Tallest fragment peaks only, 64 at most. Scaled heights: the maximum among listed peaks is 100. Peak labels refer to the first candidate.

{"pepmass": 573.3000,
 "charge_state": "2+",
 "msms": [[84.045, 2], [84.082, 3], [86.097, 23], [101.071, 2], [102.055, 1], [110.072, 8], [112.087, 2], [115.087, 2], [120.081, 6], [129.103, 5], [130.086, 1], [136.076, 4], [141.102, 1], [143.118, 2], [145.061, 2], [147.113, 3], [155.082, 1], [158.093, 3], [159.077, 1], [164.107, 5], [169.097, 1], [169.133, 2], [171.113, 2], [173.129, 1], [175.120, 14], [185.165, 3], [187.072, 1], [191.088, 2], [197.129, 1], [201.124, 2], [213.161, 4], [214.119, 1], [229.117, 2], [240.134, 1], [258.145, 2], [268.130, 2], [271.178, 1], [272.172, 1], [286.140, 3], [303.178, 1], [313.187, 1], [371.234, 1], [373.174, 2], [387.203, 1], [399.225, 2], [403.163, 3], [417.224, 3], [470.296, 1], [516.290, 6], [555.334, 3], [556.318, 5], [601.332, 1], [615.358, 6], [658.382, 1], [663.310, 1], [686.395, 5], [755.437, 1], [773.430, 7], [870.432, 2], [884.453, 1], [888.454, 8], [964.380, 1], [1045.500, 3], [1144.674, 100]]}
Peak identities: 84.045 (Imm-Q-NH3), 86.097 (Imm-L/I), 101.071 (Imm-Q), 112.087 (Imm-R-NH3), 145.061 (b2), 158.093 (y1-NH3), 175.120 (y1), 240.134 (b3-H2O), 258.145 (b3), 286.140 (int(GLD)), 303.178 (y2), 313.187 (int(VVN)), 373.174 (b4), 417.224 (y3), 516.290 (y4), 615.358 (y5), 686.395 (y6), 773.430 (y7), 888.454 (y8)
Candidates: {"SGLDSAVVNQR": "confident, 99%"}
Mods: none
Chemical formula: C46H80N16O18
Calculated monoisotopic mass: 1144.5836 Da
Explained intensity: 31%
Bonds covered: 9 of 10
Source protein: Glutathione-binding protein GsiB (gsiB, A0ABY3Z012)
Species: Streptomyces rimosus
Measured neutral mass: 1144.585 Da
Order taken from the database: S1-G2

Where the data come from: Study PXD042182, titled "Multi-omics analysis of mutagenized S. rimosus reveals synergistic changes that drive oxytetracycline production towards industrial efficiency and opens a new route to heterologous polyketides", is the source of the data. The analysed material came from Streptomyces rimosus subsp. rimosus. The digestion used trypsin. The peptides were measured on Q Exactive HF. The peak lists were processed by MaxQuant, which moves fragments of known charge to their 1+ m/z.